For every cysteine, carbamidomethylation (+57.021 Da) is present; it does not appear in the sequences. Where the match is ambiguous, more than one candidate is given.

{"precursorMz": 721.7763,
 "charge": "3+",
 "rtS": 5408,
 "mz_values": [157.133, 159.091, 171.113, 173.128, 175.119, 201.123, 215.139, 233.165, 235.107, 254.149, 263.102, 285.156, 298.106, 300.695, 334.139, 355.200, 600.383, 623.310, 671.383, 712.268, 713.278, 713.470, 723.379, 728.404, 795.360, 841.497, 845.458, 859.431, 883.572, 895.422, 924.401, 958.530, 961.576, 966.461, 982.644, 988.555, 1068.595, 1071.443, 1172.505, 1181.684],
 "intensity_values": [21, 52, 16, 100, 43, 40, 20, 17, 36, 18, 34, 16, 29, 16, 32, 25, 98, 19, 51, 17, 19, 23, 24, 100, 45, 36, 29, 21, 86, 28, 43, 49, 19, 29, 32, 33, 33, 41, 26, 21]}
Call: KIIDILNEELVGLLPVKTR
P(correct): 90%
PTMs: none
Formula: C99H175N25O28
Monoisotopic mass: 2162.3038 Da
Precursor mass error: +1.5 ppm
Share of listed intensity explained: 26%
Protein match: CbbX (cbbX, D1J7C8)
Position in protein: 31-49
Residues whose order the peaks leave open: K1-I2, I3-E9, G12-L13, P15-T18
Fragment assignments: y1 (175.12), y5 2+ (300.70), y5 (600.38), y6 (713.47), y8 (883.57), y17 2+ (961.58), y9 (982.64), b9 (1068.60), b10 (1181.68)
Apparently also in the isolation window: LGNLGFVAGM[Oxidation]SLFIGPSNVVR (3+), giving b2 (171.11), b3 (285.16), y6 (671.38), y7 (728.40), y9 (988.56)

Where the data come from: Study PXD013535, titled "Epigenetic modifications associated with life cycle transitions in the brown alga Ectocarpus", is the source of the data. The specimen is from Ectocarpus siliculosus. Sample details: strain: Ec32; material: histones from isolated nuclei; extract: acid-extracted histones, SDS-PAGE gel band, protease digest. Enzyme used for proteolysis: trypsin. Spectra were acquired by HCD fragmentation; the instrument was Q Exactive HF-X.